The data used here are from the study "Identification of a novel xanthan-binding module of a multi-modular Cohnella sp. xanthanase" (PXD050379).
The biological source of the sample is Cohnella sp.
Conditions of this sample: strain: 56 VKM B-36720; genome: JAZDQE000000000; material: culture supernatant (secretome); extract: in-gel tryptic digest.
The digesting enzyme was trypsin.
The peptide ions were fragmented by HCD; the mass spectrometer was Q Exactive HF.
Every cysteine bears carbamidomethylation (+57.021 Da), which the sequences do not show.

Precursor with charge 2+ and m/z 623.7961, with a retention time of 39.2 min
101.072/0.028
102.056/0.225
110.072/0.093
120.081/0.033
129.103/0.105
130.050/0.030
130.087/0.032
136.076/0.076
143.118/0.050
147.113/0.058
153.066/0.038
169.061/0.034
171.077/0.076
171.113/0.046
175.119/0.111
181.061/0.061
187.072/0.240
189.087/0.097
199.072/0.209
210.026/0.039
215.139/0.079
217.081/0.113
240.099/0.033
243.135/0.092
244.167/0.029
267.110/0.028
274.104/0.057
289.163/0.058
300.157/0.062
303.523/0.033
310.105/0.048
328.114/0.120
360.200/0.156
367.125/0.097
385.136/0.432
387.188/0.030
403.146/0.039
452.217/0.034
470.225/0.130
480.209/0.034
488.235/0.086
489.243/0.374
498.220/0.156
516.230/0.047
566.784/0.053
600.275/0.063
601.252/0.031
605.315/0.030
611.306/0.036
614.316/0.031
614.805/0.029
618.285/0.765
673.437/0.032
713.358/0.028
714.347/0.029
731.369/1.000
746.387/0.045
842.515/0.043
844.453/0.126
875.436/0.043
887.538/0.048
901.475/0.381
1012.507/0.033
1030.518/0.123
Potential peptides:
- ESEGLLEEANR - 90%
Formula: C50H83N15O22
Calculated mass: 1245.5837 Da
Precursor mass error: -4.9 ppm
Matched intensity: 78%
Backbone bonds with an ion: 9 of 10
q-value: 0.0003
Precursor neutral mass: 1245.578 Da
Order not shown by the fragments: E1-S2
Ion assignments:
* 175.119 = y1+
* 289.163 = y2+
* 360.200 = y3+
* 489.243 = y4+
* 618.285 = y5+
* 731.369 = y6+
* 844.453 = y7+
* 901.475 = y8+
* 1030.518 = y9+
* 217.081 = b2+
* 403.146 = b4+
* 516.230 = b5+
* 600.275 = y5-H2O+
* 713.358 = y6-H2O+
* 714.347 = y6-NH3+
* 1012.507 = y9-H2O+
* 199.072 = b2-H2O+
* 328.114 = b3-H2O+
* 385.136 = b4-H2O+
* 498.220 = b5-H2O+
* 611.306 = b6-H2O+
* 102.056 = a1+
* 189.087 = a2+
* 488.235 = a5+
* 143.118 = GL-CO internal
* 169.061 = EG-H2O internal
* 171.113 = GL internal
* 187.072 = EG internal
* 215.139 = LE-CO internal
* 243.135 = LE internal
* 274.104 = SEG internal
* 300.157 = EGL internal
* 387.188 = SEGL internal